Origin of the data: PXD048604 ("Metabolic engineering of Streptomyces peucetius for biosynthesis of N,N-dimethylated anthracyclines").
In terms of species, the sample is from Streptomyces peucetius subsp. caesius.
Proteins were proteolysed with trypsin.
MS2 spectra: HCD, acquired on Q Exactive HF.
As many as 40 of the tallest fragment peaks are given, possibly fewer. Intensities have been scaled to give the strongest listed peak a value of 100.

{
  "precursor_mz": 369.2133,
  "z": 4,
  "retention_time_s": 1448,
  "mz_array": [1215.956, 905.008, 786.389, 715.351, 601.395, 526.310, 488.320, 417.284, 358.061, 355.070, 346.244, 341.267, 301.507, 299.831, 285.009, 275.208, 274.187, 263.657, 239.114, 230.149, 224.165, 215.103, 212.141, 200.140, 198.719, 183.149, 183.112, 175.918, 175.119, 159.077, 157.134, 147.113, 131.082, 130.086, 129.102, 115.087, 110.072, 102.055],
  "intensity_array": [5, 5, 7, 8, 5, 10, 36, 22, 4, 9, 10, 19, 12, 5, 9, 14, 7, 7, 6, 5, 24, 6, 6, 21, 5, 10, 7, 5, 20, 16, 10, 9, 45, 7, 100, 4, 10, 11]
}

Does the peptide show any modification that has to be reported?
No modification to report.

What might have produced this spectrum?
SATKVDAEAIAAAKK
Match probability: 99%

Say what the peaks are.
147.113 [y1] | 275.208 [y2] | 346.244 [y3] | 417.284 [y4] | 488.320 [y5] | 601.395 [y6] | 159.077 [b2] | 129.102 [y1-H2O] | 130.086 [y1-NH3] | 131.082 [a2] | 102.055 [imm(E)]

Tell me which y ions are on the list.
y1, y2, y3, y4, y5 and y6.

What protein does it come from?
D-3-phosphoglycerate dehydrogenase (serA, A0ABY6IC59), residues 52 to 66.

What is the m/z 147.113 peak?
Ion: y1. m/z: 147.113. Corresponds to the last residue (K), charge 1+.